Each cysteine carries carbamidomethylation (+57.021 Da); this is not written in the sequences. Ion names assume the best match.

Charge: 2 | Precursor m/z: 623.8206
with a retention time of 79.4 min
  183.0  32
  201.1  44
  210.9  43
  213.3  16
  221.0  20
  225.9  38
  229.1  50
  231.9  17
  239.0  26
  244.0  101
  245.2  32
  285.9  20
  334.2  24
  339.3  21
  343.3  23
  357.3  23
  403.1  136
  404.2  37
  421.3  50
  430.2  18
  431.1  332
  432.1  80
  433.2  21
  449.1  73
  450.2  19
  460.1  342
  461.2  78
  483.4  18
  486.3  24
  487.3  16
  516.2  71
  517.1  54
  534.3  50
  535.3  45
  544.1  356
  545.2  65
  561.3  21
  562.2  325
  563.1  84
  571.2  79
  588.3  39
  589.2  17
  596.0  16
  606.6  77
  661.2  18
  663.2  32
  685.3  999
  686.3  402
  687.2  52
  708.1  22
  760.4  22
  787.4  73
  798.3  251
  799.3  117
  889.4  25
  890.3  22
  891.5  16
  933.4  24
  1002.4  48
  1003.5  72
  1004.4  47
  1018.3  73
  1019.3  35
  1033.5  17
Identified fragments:
- a2, 201.1
- b2, 229.1
- b4-H2O, 431.1
- b4, 449.1
- b4 isotope, 450.2
- y4, 460.1
- y4 isotope, 461.2
- a5, 534.3
- b5-H2O, 544.1
- b5-H2O isotope, 545.2
- b5, 562.2
- b5 isotope, 563.1
- y5-NH3, 571.2
- y5, 588.3
- y5 isotope, 589.2
- y6, 685.3
- y6 isotope, 686.3
- b7, 787.4
- y7, 798.3
- y7 isotope, 799.3
Top candidate: EVGYLPQPMGR, firm
Formula: C55H87N15O16S; Mass error: +7.3 ppm; Intensity explained: 70%; Protein: HTH-type transcriptional repressor CytR (cytR, P0ACN9); Organism: Escherichia coli; Observed mass: 1245.627 Da; Residues the ladder does not order: E1-V2, G3-Y4, P8-R11

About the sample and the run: The sample was prepared from Escherichia coli. The study compares the proteome of Escherichia coli in exponential growth in LB with cells that were suddenly shifted to carbon-free M9 salts for 4 hours. Each condition has two biological replicates, analysed label-free. Sample details: material: cells. The peptides come from proteins digested with trypsin. Peptides were fragmented with CID and the spectra were recorded on LTQ Orbitrap Elite. MS2 resolution: low (0.5 m/z tolerance).